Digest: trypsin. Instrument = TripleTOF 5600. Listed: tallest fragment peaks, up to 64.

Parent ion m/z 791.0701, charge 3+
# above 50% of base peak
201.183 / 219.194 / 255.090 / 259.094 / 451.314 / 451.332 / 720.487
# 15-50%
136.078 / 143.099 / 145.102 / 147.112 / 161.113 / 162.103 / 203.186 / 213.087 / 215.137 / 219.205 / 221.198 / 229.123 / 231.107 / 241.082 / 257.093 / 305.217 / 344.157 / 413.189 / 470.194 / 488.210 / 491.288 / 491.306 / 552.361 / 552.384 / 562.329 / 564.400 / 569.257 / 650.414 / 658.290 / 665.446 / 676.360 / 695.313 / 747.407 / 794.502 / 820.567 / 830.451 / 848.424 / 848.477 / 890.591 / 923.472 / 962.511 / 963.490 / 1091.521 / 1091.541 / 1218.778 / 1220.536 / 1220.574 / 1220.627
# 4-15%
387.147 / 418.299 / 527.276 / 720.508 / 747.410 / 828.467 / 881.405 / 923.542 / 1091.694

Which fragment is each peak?
y1 +K(itraq8) at 451.314, y2 +T at 552.361, y3 +L at 665.446, y4 +E at 794.502, y5 +E at 923.542, y12++ at 848.424, b1 +(itraq8)-W at 491.288, b2 +A at 562.329, b3 +N at 676.360, b4 +A at 747.410, b6 +TN at 962.511, b7 +E at 1091.541, b8 +E at 1220.574, b5-H2O at 830.451

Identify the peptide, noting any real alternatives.
(itraq8)-WANATNEEVEEELTK(itraq8)
Match confidence: 99%

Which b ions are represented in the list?
b1, b2, b3, b4, b6, b7 and b8.

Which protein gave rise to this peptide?
Glutamate--tRNA ligase, chloroplastic/mitochondrial (Ahy_B09g095484, A0A444XEB9), residues 189 to 203 (other genes whose proteins hold it: 1).